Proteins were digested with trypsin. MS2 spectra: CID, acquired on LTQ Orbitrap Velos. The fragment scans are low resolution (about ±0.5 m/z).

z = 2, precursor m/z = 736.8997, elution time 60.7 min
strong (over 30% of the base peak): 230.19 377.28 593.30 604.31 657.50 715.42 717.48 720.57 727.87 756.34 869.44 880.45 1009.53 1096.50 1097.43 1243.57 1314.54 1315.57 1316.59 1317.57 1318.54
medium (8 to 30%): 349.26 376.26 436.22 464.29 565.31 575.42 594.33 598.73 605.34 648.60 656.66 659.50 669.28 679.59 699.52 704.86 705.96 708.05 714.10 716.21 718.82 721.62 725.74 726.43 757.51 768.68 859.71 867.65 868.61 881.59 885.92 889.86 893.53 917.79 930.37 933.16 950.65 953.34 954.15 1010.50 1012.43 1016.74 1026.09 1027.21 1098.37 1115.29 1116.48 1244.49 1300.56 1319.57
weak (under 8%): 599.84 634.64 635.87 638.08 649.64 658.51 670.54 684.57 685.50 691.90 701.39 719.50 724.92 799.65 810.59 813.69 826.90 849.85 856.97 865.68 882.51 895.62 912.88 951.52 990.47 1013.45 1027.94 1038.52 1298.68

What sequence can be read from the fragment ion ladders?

With m/z 736.8997 and charge 2+, the precursor has a neutral mass of 1471.785 Da.

For the y series, read from the C-terminus and start from water plus a proton (19.018):
y1 376.26: +357.24 = K(+229.16)
y2 604.31: +228.05 = C(+125.05)
y3 717.48: +113.17 = L/I
y4 880.45: +162.97 = Y
y5 1009.53: +129.08 = E
y6 1096.50: +86.97 = S
The last y ion falls 376.29 short of MH+, which corresponds to F with the terminal +229.16

b series | from N-terminus | start H+ (1.007):
b1 377.28: +376.27 = F with the terminal +229.16
b2 464.29: +87.01 = S
b3 593.30: +129.01 = E
b4 756.34: +163.04 = Y
b5 869.44: +113.10 = L/I
The last b ion falls 585.34 short of MH+ minus water, which corresponds to a gap consistent with C(+125.05) + K(+229.16)

Matched to (+229.16)-FSEYLC(+125.05)K(+229.16), 1471.779 Da calc. Telling L from I takes more than these masses.

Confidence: secure
Peak assignments:
349.26: a1
376.26: y1
377.28: b1
436.22: a2
464.29: b2
565.31: a3
593.30: b3
594.33: b3 iso1
604.31: y2
605.34: y2 iso1
717.48: y3
727.87: precursor-H2O++
756.34: b4
757.51: b4 iso1
869.44: b5
880.45: y4
881.59: y4 iso1
1009.53: y5
1010.50: y5 iso1
1096.50: y6